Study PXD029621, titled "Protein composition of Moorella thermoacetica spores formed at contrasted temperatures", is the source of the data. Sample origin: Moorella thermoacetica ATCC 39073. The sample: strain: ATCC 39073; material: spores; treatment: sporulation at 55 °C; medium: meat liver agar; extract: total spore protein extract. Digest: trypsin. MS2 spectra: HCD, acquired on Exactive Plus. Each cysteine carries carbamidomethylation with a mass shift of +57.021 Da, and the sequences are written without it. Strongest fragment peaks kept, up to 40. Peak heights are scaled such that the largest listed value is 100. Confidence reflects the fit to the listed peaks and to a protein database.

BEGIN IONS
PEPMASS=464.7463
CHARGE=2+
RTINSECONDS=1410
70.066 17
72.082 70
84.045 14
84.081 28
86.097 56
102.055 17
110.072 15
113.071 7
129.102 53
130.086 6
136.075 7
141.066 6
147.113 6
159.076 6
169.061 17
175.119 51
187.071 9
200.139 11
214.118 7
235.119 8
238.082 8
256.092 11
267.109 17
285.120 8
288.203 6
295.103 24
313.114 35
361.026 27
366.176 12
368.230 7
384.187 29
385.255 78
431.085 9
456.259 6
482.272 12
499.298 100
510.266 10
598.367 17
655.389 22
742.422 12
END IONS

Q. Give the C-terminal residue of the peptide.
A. R, arginine.

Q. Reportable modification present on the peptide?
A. Modifications to report: none.

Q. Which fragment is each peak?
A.
| m/z | ion |
|---|---|
| 175.12 | y1 +R |
| 288.20 | y2 +L |
| 385.26 | y3 +P |
| 499.30 | y4 +N |
| 598.37 | y5 +V |
| 655.39 | y6 +G |
| 742.42 | y7 +S |
| 187.07 | b2 +EG |
| 368.23 | y3-NH3 |
| 482.27 | y4-NH3 |
| 169.06 | b2-H2O |
| 256.09 | b3-H2O |
| 313.11 | b4-H2O |
| 102.06 | a1 |
| 159.08 | a2 |
| 214.12 | VN internal |
| 70.07 | P immonium |
| 72.08 | V immonium |
| 84.05 | E-H2O immonium |
| 86.10 | L/I immonium |

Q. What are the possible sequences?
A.
* EGSGVNPLR (99%)

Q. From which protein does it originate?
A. Formate dehydrogenase alpha subunit (fdhA, Q2RG40), residues 543 to 551; it is shared, with other genes numbering 1.

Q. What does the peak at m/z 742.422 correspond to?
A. m/z 742.422 represents y7, namely the last 7 residues (SGVNPLR), charge 1+.

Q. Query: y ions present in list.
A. y1, y2, y3, y4, y5, y6 and y7.